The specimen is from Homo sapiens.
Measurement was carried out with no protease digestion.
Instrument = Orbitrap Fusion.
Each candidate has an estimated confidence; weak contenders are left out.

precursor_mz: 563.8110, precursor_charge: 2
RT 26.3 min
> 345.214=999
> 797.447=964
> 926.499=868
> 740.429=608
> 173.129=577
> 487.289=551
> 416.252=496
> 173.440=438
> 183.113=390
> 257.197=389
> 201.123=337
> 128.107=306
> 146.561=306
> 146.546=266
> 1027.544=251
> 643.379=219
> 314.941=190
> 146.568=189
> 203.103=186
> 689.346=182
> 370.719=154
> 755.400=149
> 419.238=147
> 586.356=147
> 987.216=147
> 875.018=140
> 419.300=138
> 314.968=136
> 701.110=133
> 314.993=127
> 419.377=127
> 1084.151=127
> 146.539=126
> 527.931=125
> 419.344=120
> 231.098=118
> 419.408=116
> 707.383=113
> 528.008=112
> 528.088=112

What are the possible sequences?
VTEGPGVAAPTK (99%)

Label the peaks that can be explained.
a(2)+ 173.129
b(2)-H2O+ 183.113
b(2)+ 201.123
internal TE-CO 203.103
internal TE 231.098
y(3)+ 345.214
y(8)++ 370.719
y(4)+ 416.252
y(5)+ 487.289
y(6)+ 586.356
y(7)+ 643.379
y(8)+ 740.429
y(9)+ 797.447
y(10)+ 926.499
y(11)+ 1027.544

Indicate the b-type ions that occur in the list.
b2.

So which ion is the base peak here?
Peak m/z 345.214 -> y(3)+: the last 3 residues (PTK), charge 1+.

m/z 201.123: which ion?
m/z 201.123 = b(2)+; the first 2 residues (VT), charge 1+.